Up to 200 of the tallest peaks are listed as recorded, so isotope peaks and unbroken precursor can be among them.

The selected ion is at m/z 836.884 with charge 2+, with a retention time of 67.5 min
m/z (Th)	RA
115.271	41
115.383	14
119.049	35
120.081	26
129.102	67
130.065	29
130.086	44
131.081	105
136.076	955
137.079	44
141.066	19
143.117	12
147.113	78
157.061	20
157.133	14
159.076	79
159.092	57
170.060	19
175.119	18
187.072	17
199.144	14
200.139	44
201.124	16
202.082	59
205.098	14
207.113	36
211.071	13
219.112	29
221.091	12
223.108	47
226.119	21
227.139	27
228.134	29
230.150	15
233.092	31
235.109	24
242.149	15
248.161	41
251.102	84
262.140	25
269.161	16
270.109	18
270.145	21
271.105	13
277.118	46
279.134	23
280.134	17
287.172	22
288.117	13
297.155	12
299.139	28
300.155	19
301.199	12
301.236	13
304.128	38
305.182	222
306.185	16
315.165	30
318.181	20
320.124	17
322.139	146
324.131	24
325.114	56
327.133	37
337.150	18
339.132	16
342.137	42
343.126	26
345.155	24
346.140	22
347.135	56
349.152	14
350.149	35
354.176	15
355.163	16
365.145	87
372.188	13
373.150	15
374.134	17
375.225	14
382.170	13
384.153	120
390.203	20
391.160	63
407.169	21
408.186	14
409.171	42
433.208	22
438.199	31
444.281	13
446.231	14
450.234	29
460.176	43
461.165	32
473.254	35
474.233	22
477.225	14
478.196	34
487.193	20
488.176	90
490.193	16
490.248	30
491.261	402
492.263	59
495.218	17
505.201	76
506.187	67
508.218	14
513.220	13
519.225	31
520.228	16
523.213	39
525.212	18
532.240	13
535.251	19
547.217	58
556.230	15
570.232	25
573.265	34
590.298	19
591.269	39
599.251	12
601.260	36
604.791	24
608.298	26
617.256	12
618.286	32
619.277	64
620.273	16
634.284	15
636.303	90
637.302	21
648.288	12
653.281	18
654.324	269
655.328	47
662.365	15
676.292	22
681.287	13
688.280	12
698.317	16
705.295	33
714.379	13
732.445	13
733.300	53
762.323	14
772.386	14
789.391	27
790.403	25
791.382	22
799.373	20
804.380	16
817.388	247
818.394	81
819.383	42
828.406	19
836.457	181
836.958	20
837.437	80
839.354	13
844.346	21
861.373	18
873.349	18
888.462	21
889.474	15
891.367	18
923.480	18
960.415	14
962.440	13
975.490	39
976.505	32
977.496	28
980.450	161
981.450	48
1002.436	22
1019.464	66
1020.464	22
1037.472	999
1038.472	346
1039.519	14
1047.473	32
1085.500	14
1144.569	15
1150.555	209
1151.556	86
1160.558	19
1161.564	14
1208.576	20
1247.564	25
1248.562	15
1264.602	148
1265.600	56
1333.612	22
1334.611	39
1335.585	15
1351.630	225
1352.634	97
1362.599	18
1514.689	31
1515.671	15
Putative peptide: SAYSNIGYYYWGTK
Match probability: 99%
Molecular formula: C80H105N17O23
Theoretical neutral mass: 1671.7569 Da
Backbone bonds with an ion: 12 of 13
Species: Segatella baroniae
Precursor neutral mass: 1671.753 Da
Stretches of unproven order: S1-A2
Peak assignments:
- y1, 147.113
- y2, 248.161
- y3, 305.182
- y4, 491.261
- y5, 654.324
- y6, 817.388
- y7, 980.450
- y8, 1037.472
- y9, 1150.555
- y10, 1264.602
- y11, 1351.630
- y12, 1514.689
- b2, 159.076
- b3, 322.139
- b4, 409.171
- b5, 523.213
- b6, 636.303
- y1-H2O, 129.102
- y1-NH3, 130.086
- y2-H2O, 230.150
- y3-H2O, 287.172
- y4-H2O, 473.254
- y4-NH3, 474.233
- y6-H2O, 799.373
- y7-H2O, 962.440
- y10-NH3, 1247.564
- y11-H2O, 1333.612
- y11-NH3, 1334.611
- b2-H2O, 141.066
- b3-H2O, 304.128
- b4-H2O, 391.160
- b5-H2O, 505.201
- b5-NH3, 506.187
- b6-H2O, 618.286
- b6-NH3, 619.277
- b7-NH3, 676.292
- b8-NH3, 839.354
- a2, 131.081
- a5, 495.218
- internal NI-CO, 200.139
- internal SN, 202.082
- internal AY-CO, 207.113
- internal GY, 221.091
- internal YS-CO, 223.108
- internal NI, 228.134
- internal YS-H2O, 233.092
- internal AY, 235.109
- internal YS, 251.102
- internal SNI-H2O, 297.155
- internal YY-CO, 299.139
- internal SNI, 315.165
- internal YY, 327.133
- internal WGT, 345.155
- internal YSN-H2O, 347.135
- internal YW, 350.149
- internal YSN, 365.145
- internal SNIG, 372.188
- internal GYY, 384.153
- internal YWG, 407.169
- internal YYY, 490.193
- internal YWGT, 508.218
- internal GYYY, 547.217
- internal YYWG, 570.232
- Imm-Y, 136.076
- Imm-W, 159.092
- Imm-Y 13C, 137.079
- y3 13C, 306.185
- y4 13C, 492.263
- b6 13C, 637.302
- y5 13C, 655.328
- y6 13C, 818.394
- y7 13C, 981.450
- y8 13C, 1038.472
- y9 13C, 1151.556
- y10-NH3 13C, 1248.562
- y10 13C, 1265.600
- y11 13C, 1352.634

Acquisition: organism=Segatella baroniae B14. Prevotella bryantii B14 was grown anaerobically with or without monensin (ethanol vehicle control) and sampled over 72 h for label-free proteomics. The design compares monensin-treated and control cultures across time points, with triplicate cultures. Experimental condition: strain: B14; material: cells; medium: M2-B. Enzymatic digestion was performed using trypsin. Note that the data were acquired on Q Exactive HF with HCD fragmentation.